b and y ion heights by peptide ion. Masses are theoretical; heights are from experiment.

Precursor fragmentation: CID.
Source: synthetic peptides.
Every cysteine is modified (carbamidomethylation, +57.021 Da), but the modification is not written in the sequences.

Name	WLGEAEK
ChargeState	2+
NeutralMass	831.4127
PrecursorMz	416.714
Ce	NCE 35
m/z | intensidad | asignación
533.257 | 999 | y5
300.171 | 338 | b2
646.341 | 130 | y6
347.193 | 34 | y3
686.314 | 18 | b6
147.113 | 18 | y1
476.235 | 14 | y4
276.155 | 11 | y2
486.235 | 9 | b4
357.192 | 7 | b3
557.272 | 3 | b5
267.132 | 1 | y5^2
323.674 | 1 | y6^2

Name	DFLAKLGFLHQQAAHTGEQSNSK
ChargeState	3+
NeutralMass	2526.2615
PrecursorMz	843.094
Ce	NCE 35
m/z | intensidad | asignación
920.440 | 999 | y17^2
976.982 | 979 | y18^2
1041.030 | 631 | y19^2
1076.548 | 428 | y20^2
688.403 | 250 | b6
761.853 | 238 | y14^2
818.395 | 189 | y15^2
891.930 | 178 | y16^2
892.493 | 178 | b8
987.449 | 172 | y9
376.187 | 170 | b3
1058.486 | 152 | y10
447.224 | 142 | b4
749.342 | 137 | y7
983.003 | 125 | b18^2
1147.569 | 123 | b21^2
850.390 | 119 | y8
1142.636 | 107 | b10
1129.523 | 106 | y11
263.103 | 96 | b2
889.970 | 96 | b16^2
1047.032 | 94 | b19^2
770.917 | 86 | b14^2
735.399 | 80 | b13^2
745.424 | 73 | b7
1005.577 | 71 | b9
1133.090 | 70 | y21^2
635.851 | 64 | b11^2
693.324 | 61 | y13^2
1191.085 | 60 | b22^2
563.278 | 57 | y5
575.319 | 55 | b5
1257.582 | 55 | y12
1090.548 | 47 | b20^2
699.880 | 46 | b12^2
692.321 | 40 | y6
494.228 | 38 | y9^2
435.220 | 33 | y4
348.188 | 31 | y3
565.265 | 28 | y11^2
571.821 | 27 | b10^2
629.295 | 27 | y12^2
1270.694 | 25 | b11
1540.827 | 25 | b14
1385.640 | 23 | y13
373.216 | 19 | b7^2
918.481 | 19 | b17^2
503.292 | 16 | b9^2
529.747 | 16 | y10^2
1469.790 | 13 | b13
1522.699 | 11 | y14
288.163 | 9 | b5^2
1398.753 | 8 | b12
1206.625 | 7 | y22^2
375.175 | 6 | y7^2
282.143 | 4 | y5^2
1635.783 | 3 | y15
1677.886 | 2 | b15

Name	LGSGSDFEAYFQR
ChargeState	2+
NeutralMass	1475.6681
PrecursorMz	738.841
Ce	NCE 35
m/z | intensidad | asignación
684.346 | 999 | y5
613.309 | 913 | y4
450.246 | 862 | y3
813.389 | 838 | y6
960.457 | 805 | y7
1075.484 | 458 | y8
653.789 | 298 | y11^2
1027.437 | 242 | b10
682.299 | 233 | y12^2
1162.516 | 204 | y9
1219.538 | 190 | y10
864.373 | 174 | b9
517.225 | 159 | b6
303.178 | 157 | y2
793.336 | 147 | b8
664.294 | 124 | b7
1174.505 | 85 | b11
1302.564 | 79 | b12
1306.570 | 55 | y11
610.273 | 51 | y10^2
1363.591 | 38 | y12
258.145 | 30 | b3
402.198 | 24 | b5
315.166 | 18 | b4
407.198 | 11 | y6^2
581.762 | 9 | y9^2
538.246 | 5 | y8^2

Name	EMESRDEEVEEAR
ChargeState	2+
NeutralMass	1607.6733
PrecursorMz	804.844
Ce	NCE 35
m/z | intensidad | asignación
610.281 | 999 | y10^2
740.323 | 598 | y12^2
1363.532 | 349 | b11
603.310 | 302 | y5
861.395 | 293 | y7
732.352 | 225 | y6
246.156 | 225 | y2
976.422 | 219 | y8
748.293 | 206 | b6
1006.378 | 201 | b8
1234.489 | 176 | b10
375.199 | 153 | y3
877.336 | 151 | b7
504.241 | 93 | y4
633.266 | 87 | b5
1434.569 | 86 | b12
1105.447 | 73 | b9
674.802 | 65 | y11^2
617.748 | 35 | b10^2
566.765 | 20 | y9^2
1219.555 | 17 | y10
717.788 | 14 | b12^2
682.270 | 12 | b11^2
1348.598 | 10 | y11
431.201 | 7 | y7^2
261.090 | 7 | b2
553.227 | 6 | b9^2
439.171 | 5 | b7^2
477.165 | 4 | b4
390.133 | 4 | b3
1132.523 | 3 | y9

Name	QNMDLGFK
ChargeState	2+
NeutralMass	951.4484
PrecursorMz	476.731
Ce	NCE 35
m/z | intensidad | asignación
351.203 | 999 | y3
464.287 | 423 | y4
579.314 | 407 | y5
710.354 | 276 | y6
294.181 | 122 | y2
355.681 | 82 | y6^2
147.113 | 58 | y1
243.109 | 56 | b2
489.176 | 31 | b4
824.397 | 31 | y7
806.350 | 26 | b7
374.149 | 21 | b3
412.702 | 14 | y7^2
602.260 | 8 | b5
659.282 | 3 | b6
290.160 | 1 | y5^2
232.647 | 1 | y4^2

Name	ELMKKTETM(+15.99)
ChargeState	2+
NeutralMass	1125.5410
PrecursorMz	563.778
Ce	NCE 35
m/z | intensidad | asignación
442.714 | 999 | y7^2
499.256 | 981 | y8^2
625.286 | 601 | y5
753.381 | 590 | y6
884.422 | 588 | y7
961.502 | 374 | b8
267.101 | 349 | y2
481.255 | 275 | b8^2
243.134 | 263 | b2
860.455 | 212 | b7
497.191 | 196 | y4
166.053 | 144 | y1
630.364 | 126 | b5
731.412 | 91 | b6
377.194 | 80 | y6^2
374.174 | 66 | b3
313.147 | 52 | y5^2
396.144 | 41 | y3
502.269 | 40 | b4
315.686 | 31 | b5^2
366.210 | 21 | b6^2
997.506 | 5 | y8